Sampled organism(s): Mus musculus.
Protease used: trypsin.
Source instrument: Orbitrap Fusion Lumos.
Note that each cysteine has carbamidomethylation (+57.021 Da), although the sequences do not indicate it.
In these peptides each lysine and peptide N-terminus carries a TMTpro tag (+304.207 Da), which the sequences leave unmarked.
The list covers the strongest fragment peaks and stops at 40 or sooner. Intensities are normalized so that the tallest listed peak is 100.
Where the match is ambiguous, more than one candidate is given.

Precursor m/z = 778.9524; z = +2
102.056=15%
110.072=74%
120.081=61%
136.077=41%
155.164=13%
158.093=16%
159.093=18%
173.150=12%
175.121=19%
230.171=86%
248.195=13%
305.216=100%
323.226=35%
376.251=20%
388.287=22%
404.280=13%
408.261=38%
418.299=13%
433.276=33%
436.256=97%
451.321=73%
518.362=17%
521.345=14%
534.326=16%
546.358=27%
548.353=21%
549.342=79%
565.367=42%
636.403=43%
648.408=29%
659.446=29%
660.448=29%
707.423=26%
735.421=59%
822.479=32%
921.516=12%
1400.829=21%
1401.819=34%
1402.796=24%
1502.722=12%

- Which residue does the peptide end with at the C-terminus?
  K, lysine.

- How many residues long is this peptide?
  The peptide has 7 residues.

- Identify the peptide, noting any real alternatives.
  {"MIWWANK": "confident"}

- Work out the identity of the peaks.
  451.321 [y1+] | 565.367 [y2+] | 636.403 [y3+] | 822.479 [y4+] | 436.256 [b1+] | 549.342 [b2+] | 735.421 [b3+] | 408.261 [a1+] | 521.345 [a2+] | 707.423 [a3+] | 159.093 [Imm-W] | 305.216 [intact tag]

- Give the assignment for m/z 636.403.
  m/z 636.403 = y3+; the last 3 residues (ANK), charge 1+.

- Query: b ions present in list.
  b1, b2 and b3.